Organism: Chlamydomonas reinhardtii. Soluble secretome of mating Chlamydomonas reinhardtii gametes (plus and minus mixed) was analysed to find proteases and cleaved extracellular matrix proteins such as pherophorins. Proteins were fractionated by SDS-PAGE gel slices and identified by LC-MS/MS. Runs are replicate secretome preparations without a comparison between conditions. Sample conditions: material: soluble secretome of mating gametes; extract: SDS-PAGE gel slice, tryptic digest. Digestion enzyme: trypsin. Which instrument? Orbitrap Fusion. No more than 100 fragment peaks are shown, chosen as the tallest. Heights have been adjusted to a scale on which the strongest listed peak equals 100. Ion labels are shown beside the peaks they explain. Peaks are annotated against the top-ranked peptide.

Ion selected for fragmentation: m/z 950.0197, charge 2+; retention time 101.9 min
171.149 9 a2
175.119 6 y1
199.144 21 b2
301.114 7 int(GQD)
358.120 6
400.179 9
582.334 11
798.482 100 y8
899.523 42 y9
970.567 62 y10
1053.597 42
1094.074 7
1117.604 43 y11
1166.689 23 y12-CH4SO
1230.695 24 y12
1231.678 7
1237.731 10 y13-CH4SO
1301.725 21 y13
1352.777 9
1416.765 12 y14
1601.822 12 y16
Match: VVVGQDALM[Oxidation]ATPAASALIR, 99%
Error: -2.5 ppm | Share of listed intensity explained: 81% | Backbone bonds with an ion: 10 of 18 | Species: Chlamydomonas reinhardtii | Order not shown by the fragments: G4-Q5, P12-I18